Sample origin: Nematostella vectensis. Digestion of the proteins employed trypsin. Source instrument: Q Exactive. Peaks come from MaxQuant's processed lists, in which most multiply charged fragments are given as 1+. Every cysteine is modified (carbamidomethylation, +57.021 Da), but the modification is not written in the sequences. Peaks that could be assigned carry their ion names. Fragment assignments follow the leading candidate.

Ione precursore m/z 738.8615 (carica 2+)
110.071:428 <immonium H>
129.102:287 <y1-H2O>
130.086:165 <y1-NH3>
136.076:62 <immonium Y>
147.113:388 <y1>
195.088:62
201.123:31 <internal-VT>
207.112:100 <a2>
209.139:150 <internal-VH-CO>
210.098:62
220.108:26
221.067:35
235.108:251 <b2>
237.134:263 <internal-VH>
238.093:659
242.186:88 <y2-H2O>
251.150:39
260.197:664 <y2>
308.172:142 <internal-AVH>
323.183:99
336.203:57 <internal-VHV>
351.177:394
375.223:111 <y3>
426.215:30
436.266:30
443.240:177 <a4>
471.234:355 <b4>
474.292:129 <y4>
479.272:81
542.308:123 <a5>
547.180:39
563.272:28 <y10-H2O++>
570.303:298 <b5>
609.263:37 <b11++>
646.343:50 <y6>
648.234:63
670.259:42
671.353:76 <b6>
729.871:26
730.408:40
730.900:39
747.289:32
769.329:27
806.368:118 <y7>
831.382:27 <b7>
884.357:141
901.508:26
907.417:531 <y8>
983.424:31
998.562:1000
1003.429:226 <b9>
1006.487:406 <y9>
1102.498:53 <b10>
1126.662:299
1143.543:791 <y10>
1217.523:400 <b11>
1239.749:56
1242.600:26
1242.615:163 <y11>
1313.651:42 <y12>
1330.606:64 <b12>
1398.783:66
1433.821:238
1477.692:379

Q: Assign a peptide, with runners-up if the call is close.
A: YAVHVTCGDVDIK
Chance of being right: 99%

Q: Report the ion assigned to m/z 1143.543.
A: m/z 1143.543, ion y10, the last 10 residues (HVTCGDVDIK), charge 1+.